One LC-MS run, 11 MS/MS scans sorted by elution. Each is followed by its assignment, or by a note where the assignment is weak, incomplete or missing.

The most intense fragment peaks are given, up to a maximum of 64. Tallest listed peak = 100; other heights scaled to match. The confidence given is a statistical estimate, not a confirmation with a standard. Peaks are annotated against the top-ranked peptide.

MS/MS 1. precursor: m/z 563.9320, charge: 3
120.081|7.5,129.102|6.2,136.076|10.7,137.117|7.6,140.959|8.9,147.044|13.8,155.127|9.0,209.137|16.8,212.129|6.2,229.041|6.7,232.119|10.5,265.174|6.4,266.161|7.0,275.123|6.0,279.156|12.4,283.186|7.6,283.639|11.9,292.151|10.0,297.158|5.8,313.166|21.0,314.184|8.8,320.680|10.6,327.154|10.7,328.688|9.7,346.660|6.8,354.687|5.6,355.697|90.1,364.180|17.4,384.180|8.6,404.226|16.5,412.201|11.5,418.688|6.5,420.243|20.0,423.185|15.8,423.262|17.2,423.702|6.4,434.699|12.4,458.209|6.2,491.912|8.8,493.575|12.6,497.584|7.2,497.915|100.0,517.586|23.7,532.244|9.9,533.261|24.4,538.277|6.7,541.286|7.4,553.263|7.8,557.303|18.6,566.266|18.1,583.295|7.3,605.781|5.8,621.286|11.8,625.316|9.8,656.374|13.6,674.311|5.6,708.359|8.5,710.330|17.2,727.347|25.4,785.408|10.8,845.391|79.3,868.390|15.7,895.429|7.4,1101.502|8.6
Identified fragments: 566.266 [y4]; 327.154 [y5^2 +S]; 656.374 [b6]; 785.408 [b7 +E]; 275.123 [y4-17^2]; 120.081 [imm F]
First choice: AAWILTEDHSFEDR [highly likely, 90%]
Theoretical neutral mass: 1688.7794 Da; Bond coverage: 4 of 13; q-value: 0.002; Protein's organism: Homo sapiens

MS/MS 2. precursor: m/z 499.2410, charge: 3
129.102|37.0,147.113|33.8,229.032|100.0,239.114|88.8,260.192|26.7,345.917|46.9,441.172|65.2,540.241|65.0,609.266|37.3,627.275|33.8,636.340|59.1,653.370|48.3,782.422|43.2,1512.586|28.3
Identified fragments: 147.113 [y1 +K]; 260.192 [y2 +L]; 653.370 [y5 +QQH]; 782.422 [y6 +E]; 239.114 [b2 +TH]; 441.172 [b4 +SD]; 540.241 [b5 +V]; 627.275 [b6 +S]; 129.102 [y1-18]; 636.340 [y5-17]; 609.266 [b6-18]
First choice: THSDVSSEQQHLK [almost certain, 99%]
Theoretical neutral mass: 1494.7063 Da; Bond coverage: 8 of 12; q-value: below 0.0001; Protein's organism: Homo sapiens

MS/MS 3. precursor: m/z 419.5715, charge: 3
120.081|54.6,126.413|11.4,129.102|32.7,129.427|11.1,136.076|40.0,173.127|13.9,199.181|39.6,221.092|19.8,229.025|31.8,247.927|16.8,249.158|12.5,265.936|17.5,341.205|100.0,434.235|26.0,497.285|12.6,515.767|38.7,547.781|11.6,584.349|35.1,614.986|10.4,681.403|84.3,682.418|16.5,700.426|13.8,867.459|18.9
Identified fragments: 584.349 [y5]; 681.403 [y6 +P]; 341.205 [y6^2]; 867.459 [y8 +GE]; 434.235 [y8^2]; 515.767 [y9^2 +Y]; 199.181 [a2]; 221.092 [int YG]; 136.076 [imm Y]
First choice: LLYGEPPKSPR [highly likely, 90%]
Theoretical neutral mass: 1255.6925 Da; Bond coverage: 4 of 10; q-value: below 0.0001; Protein's organism: Homo sapiens

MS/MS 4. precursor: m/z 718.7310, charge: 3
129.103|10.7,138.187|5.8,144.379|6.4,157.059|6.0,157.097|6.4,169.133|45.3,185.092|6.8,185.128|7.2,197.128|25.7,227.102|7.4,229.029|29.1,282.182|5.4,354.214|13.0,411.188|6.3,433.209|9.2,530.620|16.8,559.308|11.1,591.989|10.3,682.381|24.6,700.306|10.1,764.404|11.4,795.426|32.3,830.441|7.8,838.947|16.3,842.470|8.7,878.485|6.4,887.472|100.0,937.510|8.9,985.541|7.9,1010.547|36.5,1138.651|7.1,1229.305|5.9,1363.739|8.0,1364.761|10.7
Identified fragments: 559.308 [y5]; 842.470 [y8 +PVS]; 1010.547 [y10 +PA]; 1138.651 [y11 +K]; 1363.739 [y13 +PQ]; 682.381 [y13^2]; 795.426 [y15^2 +PE]; 838.947 [y16^2 +S]; 887.472 [y17^2 +P]; 985.541 [y19^2 +PV]; 185.128 [b2 +LA]; 282.182 [b3 +P]; 129.103 [y1-18]; 830.441 [y16-17^2]; 157.097 [int PS-28]; 169.133 [int PV-28]; 185.092 [int PS]; 197.128 [int PV]; 227.102 [int PE]; 354.214 [int PQK]; 411.188 [int PSPE]
First choice: LAPVPSPEPQKPAPVSPESVK [almost certain, 99%]
Theoretical neutral mass: 2153.1732 Da; Bond coverage: 10 of 20; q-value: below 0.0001; Protein's organism: Homo sapiens

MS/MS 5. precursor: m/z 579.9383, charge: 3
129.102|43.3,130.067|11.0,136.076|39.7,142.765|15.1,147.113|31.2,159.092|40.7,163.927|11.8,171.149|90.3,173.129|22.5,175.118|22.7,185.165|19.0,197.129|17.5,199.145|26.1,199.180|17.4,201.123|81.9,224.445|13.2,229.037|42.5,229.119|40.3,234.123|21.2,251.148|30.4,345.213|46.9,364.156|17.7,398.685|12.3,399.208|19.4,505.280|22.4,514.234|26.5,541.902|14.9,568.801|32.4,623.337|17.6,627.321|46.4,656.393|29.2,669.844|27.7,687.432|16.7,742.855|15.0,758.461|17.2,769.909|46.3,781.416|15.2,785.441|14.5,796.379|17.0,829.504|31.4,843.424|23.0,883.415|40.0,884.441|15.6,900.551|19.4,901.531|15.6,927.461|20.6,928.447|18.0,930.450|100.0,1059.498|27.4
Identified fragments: none made
First choice: none found

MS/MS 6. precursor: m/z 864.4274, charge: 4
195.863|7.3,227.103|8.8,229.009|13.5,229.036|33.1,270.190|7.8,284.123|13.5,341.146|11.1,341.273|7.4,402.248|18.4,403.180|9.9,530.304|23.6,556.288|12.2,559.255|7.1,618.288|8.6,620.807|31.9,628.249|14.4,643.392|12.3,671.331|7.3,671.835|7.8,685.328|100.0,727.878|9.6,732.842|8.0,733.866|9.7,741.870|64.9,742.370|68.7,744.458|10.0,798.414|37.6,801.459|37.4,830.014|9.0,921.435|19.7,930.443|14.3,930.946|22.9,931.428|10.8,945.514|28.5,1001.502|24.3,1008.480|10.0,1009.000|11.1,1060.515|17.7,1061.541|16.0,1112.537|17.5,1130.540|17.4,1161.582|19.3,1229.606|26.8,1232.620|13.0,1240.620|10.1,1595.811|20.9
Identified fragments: 402.248 [y4]; 530.304 [y5 +Q]; 643.392 [y6 +L]; 801.459 [y8 +GT]; 945.514 [y10 +GS]; 1161.582 [y12 +TD]; 1232.620 [y13 +A]; 930.443 [y20^2]; 270.190 [b2 +RL]; 556.288 [b10^2]; 1240.620 [b11 +E]; 620.807 [b11^2]; 685.328 [b12^2 +E]; 741.870 [b13^2 +L]; 1595.811 [b14 +L]; 798.414 [b14^2]; 921.435 [y20-18^2]; 227.103 [int PE]; 284.123 [int PEG]; 341.146 [int PEGG]; 742.370 [b13^2 13C]; 930.946 [y20^2 13C]
First choice: RLPHNATTGYEELLPEGGSAEATDGSGTLQGGLR [highly likely, 90%]
Theoretical neutral mass: 3453.6761 Da; Bond coverage: 13 of 33; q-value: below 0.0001; Protein's organism: Homo sapiens

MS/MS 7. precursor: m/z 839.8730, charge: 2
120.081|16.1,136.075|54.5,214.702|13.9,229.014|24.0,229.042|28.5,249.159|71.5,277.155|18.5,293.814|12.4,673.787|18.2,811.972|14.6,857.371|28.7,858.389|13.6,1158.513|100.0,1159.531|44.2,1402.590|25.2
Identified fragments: 857.371 [y7]; 1158.513 [y10 +PGF]; 1402.590 [y12 +ED]; 277.155 [b2 +YI]; 249.159 [a2]; 120.081 [imm F]; 136.075 [imm Y]
First choice: YIEDPGFGYEDFAR [about even, 60%]

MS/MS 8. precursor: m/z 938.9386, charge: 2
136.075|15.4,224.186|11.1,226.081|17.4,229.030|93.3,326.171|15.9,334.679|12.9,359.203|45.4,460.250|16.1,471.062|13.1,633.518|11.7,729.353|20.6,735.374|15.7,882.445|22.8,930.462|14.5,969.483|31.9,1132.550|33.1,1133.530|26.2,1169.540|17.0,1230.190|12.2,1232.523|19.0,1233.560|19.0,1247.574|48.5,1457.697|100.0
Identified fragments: 359.203 [y3 +PSR]; 460.250 [y4 +T]; 735.374 [y6 +QF]; 882.445 [y7 +F]; 969.483 [y8 +S]; 1132.550 [y9 +Y]; 1247.574 [y10 +D]; 1457.697 [y12 +PL]; 729.353 [y12^2]; 326.171 [int PLD]; 136.075 [imm Y]
First choice: ASSSSPLDYSFQFTPSR [almost certain, 99%]
Theoretical neutral mass: 1875.8639 Da; Bond coverage: 8 of 16; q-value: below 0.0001; Protein's organism: Homo sapiens

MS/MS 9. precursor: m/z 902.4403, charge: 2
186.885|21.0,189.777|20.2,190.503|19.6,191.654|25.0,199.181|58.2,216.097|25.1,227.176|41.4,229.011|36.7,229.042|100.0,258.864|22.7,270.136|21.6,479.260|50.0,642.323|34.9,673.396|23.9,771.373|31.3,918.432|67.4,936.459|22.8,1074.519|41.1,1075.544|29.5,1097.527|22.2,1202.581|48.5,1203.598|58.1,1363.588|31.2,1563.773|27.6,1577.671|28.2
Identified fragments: 479.260 [y4]; 642.323 [y5 +Y]; 771.373 [y6 +E]; 918.432 [y7 +F]; 1074.519 [y9 +GV]; 1202.581 [y11 +GA]; 227.176 [b2 +IL]; 199.181 [a2]; 216.097 [int SQ]
First choice: ILSQC[+57.0215]GAGVFEYFNAK [highly likely, 90%]
Theoretical neutral mass: 1802.8662 Da; Bond coverage: 7 of 15; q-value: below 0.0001; Protein's organism: Homo sapiens

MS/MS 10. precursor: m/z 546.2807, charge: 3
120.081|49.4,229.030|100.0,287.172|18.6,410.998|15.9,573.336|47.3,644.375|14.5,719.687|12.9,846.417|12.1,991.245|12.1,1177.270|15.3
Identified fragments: 846.417 [y7]; 573.336 [b5]; 287.172 [b5^2]; 644.375 [b6 +A]
First choice: KALM[+15.9949]LAM[+15.9949]GYHEKGR [about even, 60%]

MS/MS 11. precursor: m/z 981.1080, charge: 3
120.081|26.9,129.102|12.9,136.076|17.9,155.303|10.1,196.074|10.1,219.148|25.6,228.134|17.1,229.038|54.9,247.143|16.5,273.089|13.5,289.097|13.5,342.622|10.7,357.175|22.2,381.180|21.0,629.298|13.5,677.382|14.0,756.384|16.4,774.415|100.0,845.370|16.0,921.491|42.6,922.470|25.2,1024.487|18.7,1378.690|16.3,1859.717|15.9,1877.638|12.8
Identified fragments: 774.415 [y7]; 921.491 [y8 +F]; 357.175 [b3 +VEQ]; 845.370 [b8]; 129.102 [y1-18]; 120.081 [imm F]; 136.076 [imm Y]
First choice: VEQLC[+57.0215]SGAAYC[+57.0215]QFM[+15.9949]DMLFPGC[+57.0215]ISLK [less likely, 30%]; alternatively VEQLC[+57.0215]SGAAYC[+57.0215]QFMDM[+15.9949]LFPGC[+57.0215]ISLK [less likely, 30%]

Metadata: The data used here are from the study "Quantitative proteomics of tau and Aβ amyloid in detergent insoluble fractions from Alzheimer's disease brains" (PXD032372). Organism of origin: Homo sapiens. The sample: material: frontal cortex; clinical group: Alzheimer's disease. Proteins were proteolysed with trypsin. Spectra were acquired by HCD fragmentation; the instrument was Orbitrap Eclipse.